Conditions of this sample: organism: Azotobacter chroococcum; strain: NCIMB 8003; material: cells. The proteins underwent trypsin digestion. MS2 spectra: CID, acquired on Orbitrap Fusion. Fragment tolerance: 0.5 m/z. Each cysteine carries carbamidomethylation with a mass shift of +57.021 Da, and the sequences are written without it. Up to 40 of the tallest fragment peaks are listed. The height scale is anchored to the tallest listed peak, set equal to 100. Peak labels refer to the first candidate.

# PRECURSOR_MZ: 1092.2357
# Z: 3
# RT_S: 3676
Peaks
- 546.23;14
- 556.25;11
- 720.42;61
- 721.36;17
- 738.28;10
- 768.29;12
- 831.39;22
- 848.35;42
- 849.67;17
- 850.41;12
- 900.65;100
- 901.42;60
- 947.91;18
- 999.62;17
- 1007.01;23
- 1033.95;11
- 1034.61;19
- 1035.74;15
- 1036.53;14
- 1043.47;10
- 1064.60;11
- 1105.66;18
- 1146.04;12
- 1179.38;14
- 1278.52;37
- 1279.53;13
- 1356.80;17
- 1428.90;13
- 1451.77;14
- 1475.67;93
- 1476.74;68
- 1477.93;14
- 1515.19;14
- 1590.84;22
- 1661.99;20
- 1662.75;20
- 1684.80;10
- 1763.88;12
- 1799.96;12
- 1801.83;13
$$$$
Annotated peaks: 720.42 is y6, 848.35 is y7, 1034.61 is y9, 1105.66 is y10, 1475.67 is y14, 1590.84 is y15, 1661.99 is y16, 1356.80 is b12, 1799.96 is b17, 900.65 is b17²⁺, 1007.01 is b19²⁺, 1278.52 is b25²⁺, 831.39 is y16²⁺ or y7-NH3, 721.36 is y6 M+1, 1035.74 is y9 M+1, 1476.74 is y14 M+1
Leading candidate: TEETLANLKKVESAVADPDSAASVQPAYVDR
P(correct): 90%
Close rivals: n/a
Calculated monoisotopic mass: 3273.6365 Da; Precursor mass error: +14.9 ppm; Intensity explained: 62%; Bonds covered: 9 of 30; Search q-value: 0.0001; Neutral mass: 3273.685 Da